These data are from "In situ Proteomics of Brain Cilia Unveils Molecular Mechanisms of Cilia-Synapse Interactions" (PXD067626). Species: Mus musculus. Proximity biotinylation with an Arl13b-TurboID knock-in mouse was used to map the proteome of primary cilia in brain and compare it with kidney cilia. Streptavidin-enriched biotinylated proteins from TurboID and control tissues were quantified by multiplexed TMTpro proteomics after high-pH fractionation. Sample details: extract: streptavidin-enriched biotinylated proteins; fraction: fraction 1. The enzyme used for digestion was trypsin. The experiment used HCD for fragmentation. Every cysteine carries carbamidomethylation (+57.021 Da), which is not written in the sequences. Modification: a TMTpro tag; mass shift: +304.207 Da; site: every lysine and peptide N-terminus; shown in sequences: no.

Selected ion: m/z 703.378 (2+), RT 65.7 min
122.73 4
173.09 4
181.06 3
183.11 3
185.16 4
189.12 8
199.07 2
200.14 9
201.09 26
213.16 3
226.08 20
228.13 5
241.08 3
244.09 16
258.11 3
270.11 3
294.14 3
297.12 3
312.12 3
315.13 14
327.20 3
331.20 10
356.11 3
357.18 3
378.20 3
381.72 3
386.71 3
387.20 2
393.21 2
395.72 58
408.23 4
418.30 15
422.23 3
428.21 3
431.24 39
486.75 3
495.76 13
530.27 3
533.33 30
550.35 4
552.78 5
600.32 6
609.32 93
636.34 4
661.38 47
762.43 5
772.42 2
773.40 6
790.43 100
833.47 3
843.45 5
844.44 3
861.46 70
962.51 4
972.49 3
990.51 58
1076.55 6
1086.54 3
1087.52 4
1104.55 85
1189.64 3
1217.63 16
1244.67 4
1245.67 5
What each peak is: 189.12 y2; 418.30 b1; 533.33 b2; 661.38 b3; 790.43 b4; 861.46 b5; 990.51 b6; 1104.55 b7; 1217.63 b8; 772.42 b4-H2O; 773.40 b4-NH3; 843.45 b5-H2O; 844.44 b5-NH3; 972.49 b6-H2O; 1086.54 b7-H2O; 1087.52 b7-NH3; 762.43 a4; 833.47 a5; 962.51 a6; 1076.55 a7; 1189.64 a8; 173.09 internal-EA-CO; 185.16 internal-LV-CO; 200.14 internal-NL-CO; 201.09 internal-EA; 213.16 internal-LV; 228.13 internal-NL; 244.09 internal-DQ; 258.11 internal-QE; 297.12 internal-AEN-H2O; 315.13 internal-AEN; 327.20 internal-NLV; 357.18 internal-ENL; 428.21 internal-AENL
Sequence: LDQEAENLVA
Conf.: almost certain, 99%
Next best: n/a
PTMs: only the fixed ones
Formula: C54[13C]7H101N13[15N]2O22
Monoisotopic mass: 1404.7421 Da
Cleavages seen: 8 of 9
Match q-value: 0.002
From protein: Serine/threonine-protein phosphatase 2A activator (Ptpa, P58389)
Precursor neutral mass: 1404.741 Da
Residues whose order the peaks leave open: V9-A10